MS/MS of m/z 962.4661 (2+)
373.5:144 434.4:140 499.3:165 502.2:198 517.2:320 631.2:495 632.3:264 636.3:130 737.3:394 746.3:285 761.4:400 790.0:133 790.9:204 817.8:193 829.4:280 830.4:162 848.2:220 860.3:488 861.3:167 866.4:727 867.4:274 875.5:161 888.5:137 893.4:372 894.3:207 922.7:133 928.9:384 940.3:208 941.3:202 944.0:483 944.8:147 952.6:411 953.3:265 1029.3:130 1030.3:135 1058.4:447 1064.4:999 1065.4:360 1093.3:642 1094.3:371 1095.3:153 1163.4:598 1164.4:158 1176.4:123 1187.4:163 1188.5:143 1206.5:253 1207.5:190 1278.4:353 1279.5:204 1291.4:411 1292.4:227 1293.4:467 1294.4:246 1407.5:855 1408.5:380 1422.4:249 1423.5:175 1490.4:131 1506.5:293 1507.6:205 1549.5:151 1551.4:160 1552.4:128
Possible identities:
1. SSDKVEDVVVETSDISSK: 90%
PTMs: none | Chemical formula: C79H134N20O35 | Calculated monoisotopic mass: 1922.9320 Da | Error: -7.5 ppm | Intensity explained: 50% | Backbone bonds with an ion: 11 of 17 | From protein: LIM zinc-binding domain-containing protein (BEMITA_LOCUS9983, A0A9P0F469) | Taxon: Bemisia tabaci | Observed mass: 1922.918 Da
Assignments:
ion	m/z
y10	1064.4
y13	1407.5
y8	866.4
y11	1163.4
b8	860.3
b10	1058.4
b7	761.4
y7	737.3
y13 iso1	1408.5
y10 iso1	1065.4
y12	1278.4
b5	517.2
y14	1506.5
y8 iso1	867.4
parent-18(2+)	953.3
y8-18	848.2
y14 iso1	1507.6
y12 iso1	1279.5
y15(2+)	817.8
b8 iso1	861.3
b5-18	499.3
b11	1187.4
y16(2+)	875.5
y11 iso1	1164.4
b11 iso1	1188.5
b14	1490.4
y6	636.3

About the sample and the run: Organism of origin: Bemisia tabaci. Recorded for this sample: material: whole adult insects; medium: cotton seedlings. Digestion of the proteins employed trypsin. For these measurements the instrument was LTQ Orbitrap Velos. Fragments were measured at unit resolution, so match them within 0.5 m/z.